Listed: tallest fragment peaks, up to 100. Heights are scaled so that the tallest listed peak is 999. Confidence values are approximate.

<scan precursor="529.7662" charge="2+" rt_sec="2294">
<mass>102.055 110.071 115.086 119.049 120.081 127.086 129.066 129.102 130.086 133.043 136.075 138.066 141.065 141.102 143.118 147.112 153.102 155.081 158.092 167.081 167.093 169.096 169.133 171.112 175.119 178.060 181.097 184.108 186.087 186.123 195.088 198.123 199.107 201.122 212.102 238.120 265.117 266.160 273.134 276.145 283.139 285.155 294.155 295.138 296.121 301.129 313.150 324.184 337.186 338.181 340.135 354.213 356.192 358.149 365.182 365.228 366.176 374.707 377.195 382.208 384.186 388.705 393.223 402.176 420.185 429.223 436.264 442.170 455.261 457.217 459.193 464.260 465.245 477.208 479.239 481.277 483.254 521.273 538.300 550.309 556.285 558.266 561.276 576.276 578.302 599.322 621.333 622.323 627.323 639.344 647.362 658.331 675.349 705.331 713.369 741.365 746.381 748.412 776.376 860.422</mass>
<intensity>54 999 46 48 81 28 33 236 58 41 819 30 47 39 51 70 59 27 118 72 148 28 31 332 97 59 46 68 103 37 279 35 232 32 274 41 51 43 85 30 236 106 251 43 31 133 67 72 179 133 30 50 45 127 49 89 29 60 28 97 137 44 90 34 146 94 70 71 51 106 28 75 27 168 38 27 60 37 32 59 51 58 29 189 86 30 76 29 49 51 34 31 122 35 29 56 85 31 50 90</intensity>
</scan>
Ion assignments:
110.071  imm. H
136.075  imm. Y
171.112  a2+
195.088  int. GH
212.102  int. PN
294.155  int. VGH
283.139  int. PNA
199.107  b2+
576.276  y5+
477.208  y4+
167.093  int. GH-CO
420.185  y3+
384.186  b4+
301.129  int. HY
358.149  int. GHY
675.349  y6+
158.092  int. NA-CO
285.155  a3+
457.217  int. VGHY
186.087  int. NA
382.208  int. PNAV
860.422  y8+
393.223  int. VVGH
273.134  int. HY-CO
746.381  y7+
621.333  b7-H2O+
184.108  int. PN-CO
313.150  b3+
483.254  b5+
558.266  y5-H2O+
102.055  y1-H2O+
455.261  a5+
639.344  b7+
265.117  y2-H2O+
181.097  b2-H2O+
356.192  a4+
388.705  b8++
295.138  b3-H2O+
479.239  y9++
402.176  y3-H2O+
538.300  int. PNAVVG
296.121  b3-NH3+
622.323  b7-NH3+
366.176  b4-H2O+
459.193  y4-H2O+
465.245  b5-H2O+
481.277  int. PNAVV
Interpretation: TPNAVVGHYT
Reliability: near certain
Mods: none
Calculated mass: 1057.5193 Da
Mass error: -1.3 ppm
Cleavages seen: 8 of 9
From protein: Cysteine-rich secretory protein 3 (CRISP3, P54108)
Species: Homo sapiens
Observed mass: 1057.518 Da
Cleavage: one end was not made by the enzyme
Order not shown by the fragments: Y9-T10

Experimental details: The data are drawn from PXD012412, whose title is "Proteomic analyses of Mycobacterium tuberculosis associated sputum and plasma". The study covers Mycobacterium tuberculosis and Homo sapiens. Conditions of this sample: extract: FASP tryptic digest. Proteins were proteolysed with trypsin. The spectra come from Q Exactive, and fragmentation was by HCD.